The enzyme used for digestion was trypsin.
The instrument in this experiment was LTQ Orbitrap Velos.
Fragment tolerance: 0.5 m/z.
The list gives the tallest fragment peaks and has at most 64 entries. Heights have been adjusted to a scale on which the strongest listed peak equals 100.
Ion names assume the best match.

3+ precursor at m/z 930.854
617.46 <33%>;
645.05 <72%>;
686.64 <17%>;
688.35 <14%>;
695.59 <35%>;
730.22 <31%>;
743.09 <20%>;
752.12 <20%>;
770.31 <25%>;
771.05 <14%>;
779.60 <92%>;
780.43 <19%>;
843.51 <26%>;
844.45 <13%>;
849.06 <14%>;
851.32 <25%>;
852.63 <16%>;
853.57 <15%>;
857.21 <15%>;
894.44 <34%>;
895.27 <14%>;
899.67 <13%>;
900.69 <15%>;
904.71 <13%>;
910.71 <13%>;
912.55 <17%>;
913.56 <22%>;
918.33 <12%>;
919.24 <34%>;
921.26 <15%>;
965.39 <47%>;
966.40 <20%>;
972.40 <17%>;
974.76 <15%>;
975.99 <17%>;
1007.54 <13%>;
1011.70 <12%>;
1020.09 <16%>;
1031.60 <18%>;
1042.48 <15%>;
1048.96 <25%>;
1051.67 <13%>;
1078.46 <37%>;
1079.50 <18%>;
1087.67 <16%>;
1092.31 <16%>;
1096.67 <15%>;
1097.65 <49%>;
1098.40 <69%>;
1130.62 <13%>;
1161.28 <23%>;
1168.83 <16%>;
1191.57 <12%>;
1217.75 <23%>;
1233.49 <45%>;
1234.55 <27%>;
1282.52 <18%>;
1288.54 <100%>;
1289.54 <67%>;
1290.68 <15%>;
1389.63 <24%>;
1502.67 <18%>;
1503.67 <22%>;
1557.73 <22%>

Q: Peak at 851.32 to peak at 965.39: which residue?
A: The distance between the peaks is 114.07, which fits the residue mass of asparagine (N), 114.04.

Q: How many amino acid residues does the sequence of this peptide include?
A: 24 residues long.

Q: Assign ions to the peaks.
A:
688.35 y6
851.32 y7
965.39 y8
1078.46 y9
1191.57 y10
1288.54 y11
1389.63 y12
695.59 y12^2+
1557.73 y14
779.60 y14^2+
1282.52 y22^2+
843.51 b7
972.40 b8
1233.49 b10
617.46 b10^2+
1502.67 b13
752.12 b13^2+
857.21 b15^2+
913.56 b16^2+
1087.67 b19^2+
844.45 b7 13C
966.40 y8 13C
1079.50 y9 13C
1234.55 b10 13C
1289.54 y11 13C

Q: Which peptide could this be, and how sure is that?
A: IIKEFVLENFPATPILNYALEVEK
Estimated probability: 99%
Other contenders: n/a

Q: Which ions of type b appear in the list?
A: b7, b8, b10, b13, b15, b16 and b19.

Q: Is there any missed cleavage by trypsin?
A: Number missed: 1, directly after K3.